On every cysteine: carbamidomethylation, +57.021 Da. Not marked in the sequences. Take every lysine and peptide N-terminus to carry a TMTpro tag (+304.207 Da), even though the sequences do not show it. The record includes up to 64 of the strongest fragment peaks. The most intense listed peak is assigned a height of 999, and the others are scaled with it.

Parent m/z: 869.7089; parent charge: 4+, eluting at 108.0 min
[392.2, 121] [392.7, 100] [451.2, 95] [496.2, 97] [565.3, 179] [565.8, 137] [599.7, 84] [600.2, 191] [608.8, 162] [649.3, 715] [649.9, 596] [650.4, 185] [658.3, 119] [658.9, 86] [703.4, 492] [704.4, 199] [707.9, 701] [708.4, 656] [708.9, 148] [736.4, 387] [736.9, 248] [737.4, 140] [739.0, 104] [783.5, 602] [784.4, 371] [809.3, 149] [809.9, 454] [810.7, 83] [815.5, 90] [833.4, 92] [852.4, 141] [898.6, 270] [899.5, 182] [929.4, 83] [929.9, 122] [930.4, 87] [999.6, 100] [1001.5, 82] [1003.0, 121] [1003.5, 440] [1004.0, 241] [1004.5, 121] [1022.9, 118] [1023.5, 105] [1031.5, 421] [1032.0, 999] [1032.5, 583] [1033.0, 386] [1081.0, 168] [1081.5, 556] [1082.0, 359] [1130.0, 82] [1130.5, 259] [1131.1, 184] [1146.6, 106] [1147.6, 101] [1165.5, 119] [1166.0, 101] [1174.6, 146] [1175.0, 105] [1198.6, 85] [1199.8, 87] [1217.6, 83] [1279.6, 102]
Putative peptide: GLEVPDDVSVVGFDDSPLIAFTDPPLTTVR, probable, 90%
Elemental formula: C151[13C]7H248N34[15N]2O51
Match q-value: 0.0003
Organism: Streptomyces formicae
Observed mass: 3474.806 Da
Interpreted peaks:
703.4 → b4
704.4 → b4 13C
783.5 → y7
784.4 → y7 13C
898.6 → y8
899.5 → y8 13C
929.9 → y17^2
999.6 → y9
1003.5 → y18^2
1032.0 → y19^2
1081.5 → y20^2
1131.1 → y21^2
1146.6 → y10
1174.6 → y22^2
1198.6 → b9-18
1217.6 → y11

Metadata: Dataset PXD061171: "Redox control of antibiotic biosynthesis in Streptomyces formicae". Material from Streptomyces formicae was analysed. Recorded for this sample: material: whole-cell biomass; medium: SFM agar; time: 5 days growth. Enzyme: trypsin. These are CID spectra acquired on Orbitrap Eclipse. Expect fragment mass errors of up to 0.5 m/z.